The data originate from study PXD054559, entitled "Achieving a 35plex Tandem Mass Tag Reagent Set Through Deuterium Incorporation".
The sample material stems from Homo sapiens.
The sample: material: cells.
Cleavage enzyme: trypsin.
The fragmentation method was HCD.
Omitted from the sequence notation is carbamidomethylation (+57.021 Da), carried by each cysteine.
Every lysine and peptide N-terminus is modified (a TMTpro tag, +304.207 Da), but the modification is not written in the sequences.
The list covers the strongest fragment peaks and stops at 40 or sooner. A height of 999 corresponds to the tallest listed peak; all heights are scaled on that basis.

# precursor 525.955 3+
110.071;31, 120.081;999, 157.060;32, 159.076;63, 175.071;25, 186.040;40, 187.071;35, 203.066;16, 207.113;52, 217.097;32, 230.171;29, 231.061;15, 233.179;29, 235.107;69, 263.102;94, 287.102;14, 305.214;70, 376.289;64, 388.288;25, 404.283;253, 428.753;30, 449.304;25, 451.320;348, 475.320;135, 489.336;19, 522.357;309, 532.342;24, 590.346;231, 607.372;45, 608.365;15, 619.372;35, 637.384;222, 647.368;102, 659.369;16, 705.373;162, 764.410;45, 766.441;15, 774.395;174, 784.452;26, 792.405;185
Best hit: VADN[Deamidated]SFDAK (high, 99%)
Modified residues: deamidation on N4; Molecular formula: C57[13C]14H112N12[15N]4O23; Monoisotopic mass: 1574.8437 Da; Intensity explained: 88%; Bond coverage: 8 of 8; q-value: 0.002; Species: Homo sapiens; Residues the ladder does not order: none
Peak annotations: 120.081 (F immonium), 159.076 (int AD-CO), 175.071 (int N[Deamidated]S-CO), 187.071 (int AD), 203.066 (int N[Deamidated]S), 207.113 (int SF-CO), 217.097 (int SF-H2O), 231.061 (int DN[Deamidated]), 235.107 (int SF), 263.102 (int FD), 305.214 (intact tag), 376.289 (a1), 404.283 (b1), 451.320 (y1), 475.320 (b2), 522.357 (y2), 590.346 (b3), 619.372 (y3-H2O), 637.384 (y3), 705.373 (b4), 764.410 (a5), 766.441 (y4-H2O), 774.395 (b5-H2O), 784.452 (y4), 792.405 (b5)